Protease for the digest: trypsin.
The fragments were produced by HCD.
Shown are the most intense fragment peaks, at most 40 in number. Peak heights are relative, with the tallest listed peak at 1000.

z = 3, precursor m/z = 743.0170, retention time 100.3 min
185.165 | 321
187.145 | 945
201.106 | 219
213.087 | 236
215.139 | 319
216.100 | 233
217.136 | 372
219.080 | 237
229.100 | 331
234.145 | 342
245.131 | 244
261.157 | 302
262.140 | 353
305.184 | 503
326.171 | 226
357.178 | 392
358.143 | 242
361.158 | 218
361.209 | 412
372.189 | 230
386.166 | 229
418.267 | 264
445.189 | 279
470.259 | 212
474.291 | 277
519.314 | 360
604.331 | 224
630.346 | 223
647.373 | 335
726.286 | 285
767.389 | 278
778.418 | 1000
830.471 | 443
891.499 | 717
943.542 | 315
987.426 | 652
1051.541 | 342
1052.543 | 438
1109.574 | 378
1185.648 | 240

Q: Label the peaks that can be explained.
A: {"y2": 234.145, "y3": 305.184, "internal PME": 358.143, "b4": 386.166, "y4": 418.267, "y5": 519.314, "y6-NH3": 630.346, "y6": 647.373, "b7-NH3": 726.286, "y7": 778.418, "y8": 891.499, "b9": 987.426, "y10": 1109.574}

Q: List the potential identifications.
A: SPNSPMEPFMSMIMQTLASK
Reliability: very strong
Likely also present: TIGNAGLDISVNQLNEIIVDK, charge 3, m/z 742.74; its peaks: b2 215.139, y2 262.140, y3 361.209, y4 474.291, y8 943.542, y10 1185.648